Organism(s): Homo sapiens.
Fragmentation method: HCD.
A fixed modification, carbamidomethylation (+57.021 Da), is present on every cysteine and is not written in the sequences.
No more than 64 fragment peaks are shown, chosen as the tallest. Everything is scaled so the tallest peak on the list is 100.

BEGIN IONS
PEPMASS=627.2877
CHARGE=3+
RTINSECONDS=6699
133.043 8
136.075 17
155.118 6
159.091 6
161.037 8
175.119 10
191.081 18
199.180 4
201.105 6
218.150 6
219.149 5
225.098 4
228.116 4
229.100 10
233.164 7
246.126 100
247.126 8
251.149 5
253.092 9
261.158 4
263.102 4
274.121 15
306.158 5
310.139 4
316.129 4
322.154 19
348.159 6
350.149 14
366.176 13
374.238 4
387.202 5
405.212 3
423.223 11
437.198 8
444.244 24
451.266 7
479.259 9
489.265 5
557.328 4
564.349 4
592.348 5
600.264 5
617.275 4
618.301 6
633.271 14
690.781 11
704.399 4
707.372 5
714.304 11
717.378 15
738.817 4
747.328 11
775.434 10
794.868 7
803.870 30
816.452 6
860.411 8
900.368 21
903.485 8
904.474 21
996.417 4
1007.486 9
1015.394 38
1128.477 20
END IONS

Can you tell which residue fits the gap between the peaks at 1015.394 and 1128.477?
Delta = 113.083; match: leucine or isoleucine (L/I) (residue mass 113.084).

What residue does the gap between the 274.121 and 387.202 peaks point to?
Gap: 113.081 | Match: leucine or isoleucine (L/I) | Residue mass: 113.084

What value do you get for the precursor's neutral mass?
In daltons, 1878.841, from (m/z − 1.00728) × 3.

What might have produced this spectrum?
CILLDHLDGENYMMR (confident)

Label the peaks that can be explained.
y1 = 175.119 | y2 = 306.158 | y3 = 437.198 | y4 = 600.264 | y5 = 714.304 | y7 = 900.368 | y8 = 1015.394 | y9 = 1128.477 | y10²⁺ = 633.271 | y11²⁺ = 690.781 | y12²⁺ = 747.328 | y13²⁺ = 803.870 | y14²⁺ = 860.411 | b2 = 274.121 | b3 = 387.202 | y12-NH3²⁺ = 738.817 | y13-H2O²⁺ = 794.868 | a1 = 133.043 | a2 = 246.126 | internal DH-CO = 225.098 | internal HL = 251.149 | internal DH = 253.092 | internal LDH = 366.176 | internal LLDH = 479.259 | Imm-Y = 136.075

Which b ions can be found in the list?
b2 and b3.

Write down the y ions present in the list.
y1, y2, y3, y4, y5, y7, y8, y9, y10, y11, y12, y13 and y14.

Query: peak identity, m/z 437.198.
The peak at m/z 437.198 is the ion y3, which here means the last 3 residues (MMR), charge 1+.